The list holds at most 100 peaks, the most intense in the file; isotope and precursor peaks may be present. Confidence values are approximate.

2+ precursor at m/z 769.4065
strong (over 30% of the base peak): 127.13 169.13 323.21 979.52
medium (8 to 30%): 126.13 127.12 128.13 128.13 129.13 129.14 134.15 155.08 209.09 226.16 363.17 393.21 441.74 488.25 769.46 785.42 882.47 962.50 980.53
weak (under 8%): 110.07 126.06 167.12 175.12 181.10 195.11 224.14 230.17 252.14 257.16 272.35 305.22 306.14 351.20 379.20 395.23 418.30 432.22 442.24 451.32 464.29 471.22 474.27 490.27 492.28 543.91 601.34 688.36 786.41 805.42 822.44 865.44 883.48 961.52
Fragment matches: 175.12 is y1, 488.25 is y4, 688.36 is y6, 785.42 is y7, 393.21 is y7(2+), 882.47 is y8, 441.74 is y8(2+), 979.52 is y9, 490.27 is y9(2+), 209.09 is b2, 306.14 is b3, 363.17 is b4, 471.22 is y4-NH3, 865.44 is y8-NH3, 961.52 is y9-H2O, 962.50 is y9-NH3, 181.10 is a2, 155.08 is internal PG, 167.12 is internal PP-CO, 195.11 is internal PP, 252.14 is internal PPG, 351.20 is internal PGPV, 379.20 is internal PPPS, 395.23 is internal PPSL, 492.28 is internal PPPSL, 442.24 is y8(2+) isotope, 786.41 is y7 isotope, 980.53 is y9 isotope
Proposed sequence: Q[Ammonia-loss]PPGPVPPPSLPSER (fair, 70%); or anything else (speculative, 30%)
Measured neutral mass: 1536.798 Da

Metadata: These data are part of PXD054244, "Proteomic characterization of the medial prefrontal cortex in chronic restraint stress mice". Sample species: Mus musculus. Sample conditions: material: medial prefrontal cortex. Digestion was done with trypsin. Spectra from Orbitrap Fusion Lumos.